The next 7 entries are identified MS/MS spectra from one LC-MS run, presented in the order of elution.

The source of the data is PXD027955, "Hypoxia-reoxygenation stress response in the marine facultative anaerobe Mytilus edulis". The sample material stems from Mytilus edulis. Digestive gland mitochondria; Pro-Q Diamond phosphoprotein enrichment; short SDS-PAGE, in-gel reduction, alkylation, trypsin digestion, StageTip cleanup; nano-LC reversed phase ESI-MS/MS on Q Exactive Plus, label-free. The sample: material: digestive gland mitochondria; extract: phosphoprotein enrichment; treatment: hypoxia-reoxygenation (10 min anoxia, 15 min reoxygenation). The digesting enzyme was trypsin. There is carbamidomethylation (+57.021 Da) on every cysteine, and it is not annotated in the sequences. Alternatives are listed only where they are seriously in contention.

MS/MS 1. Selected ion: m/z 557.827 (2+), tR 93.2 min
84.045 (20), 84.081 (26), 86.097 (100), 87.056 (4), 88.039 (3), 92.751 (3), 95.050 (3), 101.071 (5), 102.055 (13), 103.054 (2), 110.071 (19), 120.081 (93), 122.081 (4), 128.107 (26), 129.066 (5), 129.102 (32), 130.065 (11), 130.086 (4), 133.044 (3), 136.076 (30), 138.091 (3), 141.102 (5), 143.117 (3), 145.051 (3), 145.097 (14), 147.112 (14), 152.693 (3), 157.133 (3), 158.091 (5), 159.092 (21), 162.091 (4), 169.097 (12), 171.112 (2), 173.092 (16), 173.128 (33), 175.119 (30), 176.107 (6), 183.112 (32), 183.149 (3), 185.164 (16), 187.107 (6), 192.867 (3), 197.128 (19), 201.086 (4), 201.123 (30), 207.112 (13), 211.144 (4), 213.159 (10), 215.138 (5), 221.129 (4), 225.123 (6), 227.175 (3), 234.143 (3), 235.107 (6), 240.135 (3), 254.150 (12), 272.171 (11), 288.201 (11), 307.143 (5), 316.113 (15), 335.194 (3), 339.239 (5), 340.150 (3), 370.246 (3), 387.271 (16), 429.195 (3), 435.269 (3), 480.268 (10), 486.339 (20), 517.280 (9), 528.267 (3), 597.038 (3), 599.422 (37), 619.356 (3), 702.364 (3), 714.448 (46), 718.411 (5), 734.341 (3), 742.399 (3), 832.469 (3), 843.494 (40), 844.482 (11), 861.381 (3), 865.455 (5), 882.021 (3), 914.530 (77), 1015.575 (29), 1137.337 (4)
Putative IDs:
1) VTAEDLVVLR | 99%
Interpreted peaks:
  86.097 immonium L/I
  914.530 y8
  714.448 y6
  843.494 y7
  599.422 y5
  173.128 a2
  183.112 b2-H2O
  175.119 y1
  201.123 b2
  1015.575 y9
  84.045 immonium E-H2O
  486.339 y4
  173.092 internal-TA
  185.164 internal-LV-CO
  387.271 y3
  316.113 internal-AED
  145.097 internal-TA-CO
  102.055 immonium E
  254.150 b3-H2O
  288.201 y2
  213.159 internal-LV
  158.091 y1-NH3
  201.086 internal-AE
  88.039 immonium D
  429.195 internal-AEDL
  370.246 y3-NH3

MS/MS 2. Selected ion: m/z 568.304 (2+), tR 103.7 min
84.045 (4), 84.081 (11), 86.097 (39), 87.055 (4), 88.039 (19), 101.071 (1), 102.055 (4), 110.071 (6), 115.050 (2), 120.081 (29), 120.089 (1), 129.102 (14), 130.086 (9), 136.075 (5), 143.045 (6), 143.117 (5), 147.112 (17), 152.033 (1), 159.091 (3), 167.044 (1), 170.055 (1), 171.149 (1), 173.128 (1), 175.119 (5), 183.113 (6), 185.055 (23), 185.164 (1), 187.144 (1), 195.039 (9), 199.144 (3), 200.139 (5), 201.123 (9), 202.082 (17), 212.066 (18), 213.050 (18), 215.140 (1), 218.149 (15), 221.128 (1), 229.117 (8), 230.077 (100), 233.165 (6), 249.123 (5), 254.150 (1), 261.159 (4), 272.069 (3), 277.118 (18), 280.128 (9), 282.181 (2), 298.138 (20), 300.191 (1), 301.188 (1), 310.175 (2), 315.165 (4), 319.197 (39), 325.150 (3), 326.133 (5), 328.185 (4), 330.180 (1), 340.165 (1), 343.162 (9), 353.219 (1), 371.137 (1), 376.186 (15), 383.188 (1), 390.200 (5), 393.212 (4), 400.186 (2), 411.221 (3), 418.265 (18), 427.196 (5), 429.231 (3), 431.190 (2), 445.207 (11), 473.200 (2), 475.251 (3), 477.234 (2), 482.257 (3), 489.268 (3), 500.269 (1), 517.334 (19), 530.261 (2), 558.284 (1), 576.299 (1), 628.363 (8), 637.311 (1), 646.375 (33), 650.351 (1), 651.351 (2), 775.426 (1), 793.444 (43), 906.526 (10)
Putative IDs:
1) DNLFEVVTAK | 99%
Interpreted peaks:
  230.077 b2
  793.444 y7
  86.097 immonium L/I
  319.197 y3
  646.375 y6
  120.081 immonium F
  88.039 a1
  517.334 y5
  213.050 b2-NH3
  277.118 internal-FE
  418.265 y4
  212.066 b2-H2O
  147.112 y1
  202.082 a2
  376.186 internal-FEV
  218.149 y2
  129.102 y1-H2O
  84.081 immonium K-NH3
  906.526 y8
  130.086 y1-NH3
  201.123 y2-NH3
  343.162 b3
  229.117 internal-EV
  628.363 y6-H2O
  233.165 internal-LF-CO
  326.133 b3-NH3
  200.139 y2-H2O
  390.200 internal-LFE
  249.123 internal-FE-CO
  328.185 internal-EVV
  315.165 a3
  102.055 immonium E
  261.159 internal-LF
  84.045 immonium E-H2O
  87.055 immonium N
  475.251 internal-FEVV
  429.231 internal-EVVT
  489.268 internal-LFEV
  325.150 b3-H2O
  199.144 internal-VV
  282.181 internal-VVT-H2O
  473.200 b4-NH3
  310.175 internal-EVV-H2O
  171.149 internal-VV-CO
  301.188 y3-H2O
  775.426 y7-H2O
  300.191 internal-VVT

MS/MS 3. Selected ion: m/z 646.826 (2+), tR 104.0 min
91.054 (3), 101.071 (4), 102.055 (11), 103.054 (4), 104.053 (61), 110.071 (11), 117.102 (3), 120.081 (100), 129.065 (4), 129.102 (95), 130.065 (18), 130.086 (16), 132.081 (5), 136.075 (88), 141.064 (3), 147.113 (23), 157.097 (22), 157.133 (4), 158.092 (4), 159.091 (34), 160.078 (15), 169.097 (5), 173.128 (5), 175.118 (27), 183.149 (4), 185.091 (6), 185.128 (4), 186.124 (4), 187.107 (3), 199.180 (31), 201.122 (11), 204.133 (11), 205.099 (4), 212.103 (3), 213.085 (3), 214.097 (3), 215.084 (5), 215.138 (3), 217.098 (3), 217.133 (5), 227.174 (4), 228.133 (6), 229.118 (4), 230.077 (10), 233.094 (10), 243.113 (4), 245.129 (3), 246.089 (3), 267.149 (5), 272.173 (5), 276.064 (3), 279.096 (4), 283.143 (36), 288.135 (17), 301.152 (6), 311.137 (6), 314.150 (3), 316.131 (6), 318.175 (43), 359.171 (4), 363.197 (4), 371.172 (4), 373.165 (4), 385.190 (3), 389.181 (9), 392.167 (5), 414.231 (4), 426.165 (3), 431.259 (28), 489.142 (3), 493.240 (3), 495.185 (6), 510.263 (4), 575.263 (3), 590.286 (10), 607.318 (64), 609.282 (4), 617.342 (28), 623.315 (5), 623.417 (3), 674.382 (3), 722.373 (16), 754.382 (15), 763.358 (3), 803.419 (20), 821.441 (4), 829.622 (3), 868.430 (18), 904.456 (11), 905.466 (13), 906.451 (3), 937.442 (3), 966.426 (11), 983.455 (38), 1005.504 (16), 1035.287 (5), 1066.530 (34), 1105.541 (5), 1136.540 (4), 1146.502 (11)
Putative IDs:
1) GVMTTWWINGK | 99%
Interpreted peaks:
  129.102 a2
  104.053 immonium M
  318.175 y3
  159.091 immonium W
  617.342 y5
  431.259 y4
  147.113 y1
  157.097 b2
  803.419 y6
  288.135 b3
  1005.504 y8
  130.086 y1-NH3
  204.133 y2
  904.456 y7
  389.181 b4
  301.152 y3-NH3
  1136.540 y9
  371.172 b4-H2O
  186.124 y2-H2O
  414.231 y4-NH3
  187.107 y2-NH3
Looks chimeric with: FYDNFPFSTR (2+, m/z 647.30): y1 175.118, b2 311.137, y3 363.197, b3 426.165, y4 510.263, y5 607.318, y6 754.382, y7 868.430, y8 983.455

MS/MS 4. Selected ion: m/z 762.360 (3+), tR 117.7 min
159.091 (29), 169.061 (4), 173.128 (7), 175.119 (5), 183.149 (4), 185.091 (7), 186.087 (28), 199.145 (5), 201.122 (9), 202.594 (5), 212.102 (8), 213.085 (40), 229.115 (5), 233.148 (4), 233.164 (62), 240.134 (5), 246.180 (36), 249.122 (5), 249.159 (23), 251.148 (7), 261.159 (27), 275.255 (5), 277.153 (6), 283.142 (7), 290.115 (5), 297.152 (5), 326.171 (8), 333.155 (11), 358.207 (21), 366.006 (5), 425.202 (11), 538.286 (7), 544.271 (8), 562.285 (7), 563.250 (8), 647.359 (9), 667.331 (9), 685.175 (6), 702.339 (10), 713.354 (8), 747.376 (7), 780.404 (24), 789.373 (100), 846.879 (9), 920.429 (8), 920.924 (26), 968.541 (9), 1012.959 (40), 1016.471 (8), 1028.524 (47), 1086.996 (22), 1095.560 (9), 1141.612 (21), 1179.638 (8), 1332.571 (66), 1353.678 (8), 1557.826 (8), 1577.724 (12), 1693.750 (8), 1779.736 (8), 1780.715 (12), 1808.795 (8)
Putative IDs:
1) LFGQFDPDLERFEEGSGDVK | 90%
Interpreted peaks:
  789.373 y14++
  233.164 a2
  1012.959 y18++
  246.180 y2
  261.159 b2
  1577.724 y14
  333.155 internal-FGQ
  846.879 y15++
  1016.471 b9-NH3
  326.171 internal-PDL
  920.429 b8
  544.271 y6-H2O
  562.285 y6

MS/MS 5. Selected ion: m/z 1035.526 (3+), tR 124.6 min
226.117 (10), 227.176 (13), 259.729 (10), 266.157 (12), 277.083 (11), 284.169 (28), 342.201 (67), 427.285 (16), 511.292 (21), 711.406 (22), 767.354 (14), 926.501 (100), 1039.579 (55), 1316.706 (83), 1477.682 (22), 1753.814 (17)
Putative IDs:
1) LLDLQQNVVSEM(ox)ESSVNYLSQTVNIHK | 90%
Interpreted peaks:
  926.501 y8
  1316.706 y11
  342.201 b3
  1039.579 y9
  284.169 y2
  711.406 b6
  511.292 y4
  227.176 b2
  277.083 internal-EM(ox)

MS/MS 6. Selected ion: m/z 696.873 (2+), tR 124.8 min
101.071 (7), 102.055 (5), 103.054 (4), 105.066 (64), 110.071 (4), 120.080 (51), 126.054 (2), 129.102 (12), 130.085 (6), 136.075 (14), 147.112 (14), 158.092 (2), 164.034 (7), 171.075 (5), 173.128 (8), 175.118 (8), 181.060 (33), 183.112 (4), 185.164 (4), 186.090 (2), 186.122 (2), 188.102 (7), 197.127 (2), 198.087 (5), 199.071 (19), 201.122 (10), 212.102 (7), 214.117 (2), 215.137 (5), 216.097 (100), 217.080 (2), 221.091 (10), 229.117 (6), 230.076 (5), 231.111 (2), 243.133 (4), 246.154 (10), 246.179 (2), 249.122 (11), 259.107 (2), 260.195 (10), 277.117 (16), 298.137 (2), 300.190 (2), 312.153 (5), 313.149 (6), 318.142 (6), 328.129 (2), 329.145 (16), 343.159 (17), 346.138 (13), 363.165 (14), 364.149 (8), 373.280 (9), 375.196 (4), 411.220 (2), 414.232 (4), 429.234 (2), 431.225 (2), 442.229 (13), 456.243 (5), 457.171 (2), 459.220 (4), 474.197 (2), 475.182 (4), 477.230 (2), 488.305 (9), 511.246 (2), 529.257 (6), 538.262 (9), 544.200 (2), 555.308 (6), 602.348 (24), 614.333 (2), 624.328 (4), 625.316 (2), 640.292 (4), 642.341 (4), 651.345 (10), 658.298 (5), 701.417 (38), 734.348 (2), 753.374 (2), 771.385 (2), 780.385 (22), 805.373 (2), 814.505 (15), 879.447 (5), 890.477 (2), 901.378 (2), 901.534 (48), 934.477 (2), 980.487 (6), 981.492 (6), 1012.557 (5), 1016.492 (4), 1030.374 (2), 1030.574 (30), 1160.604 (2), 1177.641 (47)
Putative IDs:
1) SQFESIVNDLIK | 99%
Interpreted peaks:
  216.097 b2
  120.080 immonium F
  901.534 y8
  1177.641 y10
  701.417 y6
  1030.574 y9
  602.348 y5
  199.071 b2-NH3
  343.159 internal-NDL
  277.117 internal-FE
  329.145 internal-VND
  814.505 y7
  363.165 b3
  147.112 y1
  442.229 internal-IVND
  346.138 b3-NH3
  129.102 y1-H2O
  249.122 internal-FE-CO
  260.195 y2
  201.122 internal-SI
  373.280 y3
  488.305 y4
  364.149 internal-FES
  173.128 internal-SI-CO
  188.102 a2
  101.071 immonium Q
  130.085 y1-NH3
  229.117 internal-DL
  102.055 immonium E
  456.243 internal-NDLI
  1012.557 y9-H2O
  230.076 internal-ND
  198.087 b2-H2O
  414.232 internal-SIVN
  183.112 internal-SI-H2O
  475.182 b4-NH3
  214.117 internal-VN
  300.190 internal-SIV
  259.107 internal-FE-H2O
  474.197 b4-H2O
  429.234 internal-ESIV
  217.080 internal-ES
  186.122 internal-VN-CO
  477.230 internal-FESI

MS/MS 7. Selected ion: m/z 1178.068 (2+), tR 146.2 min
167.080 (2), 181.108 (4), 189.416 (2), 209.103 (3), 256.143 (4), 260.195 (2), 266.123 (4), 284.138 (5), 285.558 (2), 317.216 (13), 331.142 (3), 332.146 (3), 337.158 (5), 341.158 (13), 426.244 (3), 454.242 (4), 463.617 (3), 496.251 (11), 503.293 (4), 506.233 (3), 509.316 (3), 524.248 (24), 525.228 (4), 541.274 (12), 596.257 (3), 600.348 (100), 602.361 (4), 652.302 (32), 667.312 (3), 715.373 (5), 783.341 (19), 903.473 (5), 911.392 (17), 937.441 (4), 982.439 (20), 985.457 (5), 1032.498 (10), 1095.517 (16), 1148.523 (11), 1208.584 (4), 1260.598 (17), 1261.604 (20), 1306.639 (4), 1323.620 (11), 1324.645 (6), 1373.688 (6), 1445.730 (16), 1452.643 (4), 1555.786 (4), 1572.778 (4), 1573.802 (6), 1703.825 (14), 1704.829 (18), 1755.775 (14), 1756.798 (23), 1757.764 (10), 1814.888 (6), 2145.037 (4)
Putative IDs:
1) DSIAAQMQHILDESTDPWGIK | 90%
Interpreted peaks:
  600.348 y5
  1261.604 y11 13C
  982.439 b9
  1260.598 y11
  1095.517 b10
  1755.775 b16
  317.216 y3
  341.158 internal-PWG
  1323.620 b12
  1032.498 y9
  1373.688 y12
  715.373 y6
  1452.643 b13
  454.242 internal-PWGI
  503.293 y4
  1208.584 b11
  331.142 internal-AQM
  260.195 y2